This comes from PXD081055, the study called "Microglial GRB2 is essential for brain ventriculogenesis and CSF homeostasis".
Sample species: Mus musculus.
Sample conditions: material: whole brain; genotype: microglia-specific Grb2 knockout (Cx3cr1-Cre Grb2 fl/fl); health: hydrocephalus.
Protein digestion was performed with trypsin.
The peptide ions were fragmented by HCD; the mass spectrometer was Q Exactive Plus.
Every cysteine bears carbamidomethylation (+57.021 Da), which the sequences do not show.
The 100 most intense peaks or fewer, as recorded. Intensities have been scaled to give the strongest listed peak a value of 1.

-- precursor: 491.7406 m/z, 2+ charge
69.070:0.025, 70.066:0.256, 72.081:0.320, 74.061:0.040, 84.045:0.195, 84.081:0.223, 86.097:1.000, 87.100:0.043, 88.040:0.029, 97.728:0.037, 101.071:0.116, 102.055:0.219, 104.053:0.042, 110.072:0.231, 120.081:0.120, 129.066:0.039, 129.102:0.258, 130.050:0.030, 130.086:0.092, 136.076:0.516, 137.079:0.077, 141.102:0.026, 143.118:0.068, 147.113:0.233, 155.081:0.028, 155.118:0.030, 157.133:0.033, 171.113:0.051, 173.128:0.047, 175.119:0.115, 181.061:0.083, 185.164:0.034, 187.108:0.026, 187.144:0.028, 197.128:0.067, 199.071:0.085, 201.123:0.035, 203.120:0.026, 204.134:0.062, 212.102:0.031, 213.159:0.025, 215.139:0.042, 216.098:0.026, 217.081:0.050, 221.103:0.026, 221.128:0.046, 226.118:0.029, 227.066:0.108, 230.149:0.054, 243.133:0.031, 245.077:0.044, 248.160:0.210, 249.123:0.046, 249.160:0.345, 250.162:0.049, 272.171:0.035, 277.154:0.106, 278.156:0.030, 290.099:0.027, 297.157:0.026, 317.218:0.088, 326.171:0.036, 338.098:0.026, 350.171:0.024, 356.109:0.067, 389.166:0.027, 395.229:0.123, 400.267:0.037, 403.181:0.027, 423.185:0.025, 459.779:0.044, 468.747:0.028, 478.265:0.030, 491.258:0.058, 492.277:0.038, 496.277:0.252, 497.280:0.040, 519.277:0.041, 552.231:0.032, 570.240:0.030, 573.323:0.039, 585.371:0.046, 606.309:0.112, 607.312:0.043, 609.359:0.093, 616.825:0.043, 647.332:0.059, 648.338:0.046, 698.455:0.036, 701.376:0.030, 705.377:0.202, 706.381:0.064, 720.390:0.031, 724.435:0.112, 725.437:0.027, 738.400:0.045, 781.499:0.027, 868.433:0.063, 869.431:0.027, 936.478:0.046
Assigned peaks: 147.113 y1, 248.160 y2, 395.229 y3, 496.277 y4, 609.359 y5, 738.400 y6, 245.077 b2, 129.102 y1-18, 130.086 y1-17, 230.149 y2-18, 478.265 y4-18, 720.390 y6-18, 227.066 b2-18, 356.109 b3-18, 570.240 b5-18, 102.055 a1, 217.081 a2, 350.171 int. TFT, 74.061 T immonium, 84.045 E-18 immonium, 84.081 K-17 immonium, 86.097 L/I immonium, 88.040 D immonium, 120.081 F immonium, 87.100 L/I immonium iso1, 497.280 y4 iso1
Shortlist:
1. EDELTFTK, 99%
PTMs: none; Formula: C43H67N9O17; Monoisotopic mass: 981.4655 Da; Error: +1.2 ppm; Matched intensity: 42%; Bond coverage: 6 of 7; Source protein: 1-phosphatidylinositol 4,5-bisphosphate phosphodiesterase gamma-1 (Plcg1, Q62077); Location: 807-814; Neutral mass: 981.467 Da